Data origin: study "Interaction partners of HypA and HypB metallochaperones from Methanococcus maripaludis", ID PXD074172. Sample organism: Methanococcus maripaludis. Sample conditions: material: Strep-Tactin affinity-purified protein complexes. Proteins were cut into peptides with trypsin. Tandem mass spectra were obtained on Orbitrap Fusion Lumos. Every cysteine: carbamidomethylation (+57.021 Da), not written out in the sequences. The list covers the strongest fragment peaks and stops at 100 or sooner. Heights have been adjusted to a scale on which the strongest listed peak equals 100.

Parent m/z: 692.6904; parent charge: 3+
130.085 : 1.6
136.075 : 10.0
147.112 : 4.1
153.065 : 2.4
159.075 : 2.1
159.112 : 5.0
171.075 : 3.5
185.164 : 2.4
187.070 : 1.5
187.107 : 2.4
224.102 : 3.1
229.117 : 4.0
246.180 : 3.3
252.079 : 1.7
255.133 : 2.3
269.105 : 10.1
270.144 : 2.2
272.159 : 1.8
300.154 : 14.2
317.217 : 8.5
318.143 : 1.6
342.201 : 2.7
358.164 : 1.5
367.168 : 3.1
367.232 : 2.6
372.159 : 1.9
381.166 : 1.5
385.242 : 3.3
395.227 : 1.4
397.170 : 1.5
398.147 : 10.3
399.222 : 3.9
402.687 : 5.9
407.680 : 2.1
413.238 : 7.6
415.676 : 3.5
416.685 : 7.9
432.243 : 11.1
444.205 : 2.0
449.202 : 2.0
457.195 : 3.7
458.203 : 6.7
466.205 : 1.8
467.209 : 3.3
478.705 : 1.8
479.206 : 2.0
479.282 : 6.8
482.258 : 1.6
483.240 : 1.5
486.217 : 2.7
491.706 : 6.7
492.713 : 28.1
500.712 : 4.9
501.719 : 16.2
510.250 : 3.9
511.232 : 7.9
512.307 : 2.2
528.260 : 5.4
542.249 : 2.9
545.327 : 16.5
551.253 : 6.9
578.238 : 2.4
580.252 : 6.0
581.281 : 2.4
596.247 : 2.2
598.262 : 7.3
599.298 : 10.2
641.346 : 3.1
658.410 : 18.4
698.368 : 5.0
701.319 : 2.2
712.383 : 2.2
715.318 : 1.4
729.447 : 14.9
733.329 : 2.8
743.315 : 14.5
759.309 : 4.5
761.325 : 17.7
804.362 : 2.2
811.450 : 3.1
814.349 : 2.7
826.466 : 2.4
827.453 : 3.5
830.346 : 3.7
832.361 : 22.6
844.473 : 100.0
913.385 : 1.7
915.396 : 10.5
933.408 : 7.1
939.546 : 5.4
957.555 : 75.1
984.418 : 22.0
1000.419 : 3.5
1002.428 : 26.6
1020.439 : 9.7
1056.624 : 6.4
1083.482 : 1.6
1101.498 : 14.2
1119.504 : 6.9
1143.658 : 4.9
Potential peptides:
1. MHELSYATSVLN[Deamidated]AILDAVK: near certain, 99%
Theoretical neutral mass: 2075.0609 Da; Precursor error: -5.5 ppm; Backbone bonds with an ion: 17 of 18; Source protein: Hydrogenase maturation factor HypA (hypA, Q6M0H0); Position in protein: 1-19; Observed mass: 2075.049 Da; Residues the ladder does not order: M1-H2
Peak annotations: 130.085 [y1-NH3] | 136.075 [immonium Y] | 147.112 [y1] | 159.075 [internal N[Deamidated]A-CO] | 159.112 [y3++] | 187.070 [internal N[Deamidated]A] | 187.107 [internal SV] | 229.117 [internal LN[Deamidated]] | 246.180 [y2] | 269.105 [b2] | 300.154 [internal LN[Deamidated]A] | 317.217 [y3] | 342.201 [internal ILD] | 372.159 [b6-H2O++] | 381.166 [b6++] | 398.147 [b3] | 399.222 [internal VLN[Deamidated]A] | 407.680 [b7-H2O++] | 413.238 [internal LN[Deamidated]AI] | 416.685 [b7++] | 432.243 [y4] | 458.203 [b8-H2O++] | 467.209 [b8++] | 479.282 [y9++] | 501.719 [b9-H2O++] | 511.232 [b4] | 545.327 [y5] | 551.253 [b10-H2O++] | 580.252 [b5-H2O] | 598.262 [b5] | 658.410 [y6] | 701.319 [b13-NH3++] | 729.447 [y7] | 733.329 [a6] | 743.315 [b6-H2O] | 761.325 [b6] | 804.362 [a7] | 814.349 [b7-H2O] | 826.466 [y8-H2O] | 827.453 [y8-NH3] | 832.361 [b7] | 844.473 [y8] | 915.396 [b8-H2O] | 933.408 [b8] | 939.546 [y9-H2O] | 957.555 [y9] | 1002.428 [b9-H2O] | 1020.439 [b9] | 1056.624 [y10] | 1101.498 [b10-H2O] | 1119.504 [b10] | 1143.658 [y11]